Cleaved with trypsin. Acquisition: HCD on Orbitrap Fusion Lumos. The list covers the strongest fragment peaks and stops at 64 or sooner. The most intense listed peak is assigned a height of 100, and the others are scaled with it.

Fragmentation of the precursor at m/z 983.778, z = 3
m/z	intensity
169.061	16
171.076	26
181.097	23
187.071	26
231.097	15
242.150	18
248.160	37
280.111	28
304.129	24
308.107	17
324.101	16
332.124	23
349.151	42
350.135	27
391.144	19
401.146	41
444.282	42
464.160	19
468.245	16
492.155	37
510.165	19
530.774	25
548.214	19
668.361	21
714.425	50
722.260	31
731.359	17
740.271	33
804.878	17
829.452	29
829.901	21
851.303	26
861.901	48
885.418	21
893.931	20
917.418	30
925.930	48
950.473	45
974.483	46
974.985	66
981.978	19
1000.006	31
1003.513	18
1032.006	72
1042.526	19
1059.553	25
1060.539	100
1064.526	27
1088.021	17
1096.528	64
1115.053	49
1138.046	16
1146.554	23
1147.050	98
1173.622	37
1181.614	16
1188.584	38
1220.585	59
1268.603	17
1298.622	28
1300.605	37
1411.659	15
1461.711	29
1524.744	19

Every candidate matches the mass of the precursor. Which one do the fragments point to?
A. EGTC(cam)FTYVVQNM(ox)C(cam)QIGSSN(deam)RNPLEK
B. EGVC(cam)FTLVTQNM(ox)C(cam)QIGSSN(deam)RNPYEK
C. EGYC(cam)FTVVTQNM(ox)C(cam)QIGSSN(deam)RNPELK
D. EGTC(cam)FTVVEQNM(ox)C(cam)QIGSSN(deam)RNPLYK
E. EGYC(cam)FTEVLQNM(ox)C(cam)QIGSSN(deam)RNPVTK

The answer is E.

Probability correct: 85%
Not ruled out: EGYC(cam)FTEVLQNM(ox)C(cam)QIGSSNRN(deam)PVTK, probability 10%
Assignments, assuming the first:
  169.061 b2-H2O
  187.071 b2
  231.097 internal TE
  242.150 internal LQ
  248.160 y2
  280.111 internal C(cam)F-CO
  308.107 internal C(cam)F
  324.101 internal YC(cam)
  332.124 b3-H2O
  350.135 b3
  444.282 y4
  492.155 b4-H2O
  510.165 b4
  530.774 y10++
  714.425 y6
  731.359 y13++
  740.271 b6-H2O
  804.878 y14++
  829.452 y7
  829.901 y15-CH4SO++
  861.901 y15++
  893.931 y16-CH4SO++
  917.418 y16-NH3++
  925.930 y16++
  1000.006 y18-CH4SO++
  1003.513 y9
  1032.006 y18++
  1042.526 y10-H2O
  1060.539 y10
  1064.526 y19-CH4SO++
  1088.021 y19-NH3++
  1096.528 y19++
  1115.053 y20-CH4SO++
  1138.046 y20-H2O++
  1147.050 y20++
  1173.622 y11
  1188.584 y21-CH4SO++
  1220.585 y21++
  1268.603 y22-CH4SO++
  1300.605 y22++
  1461.711 y13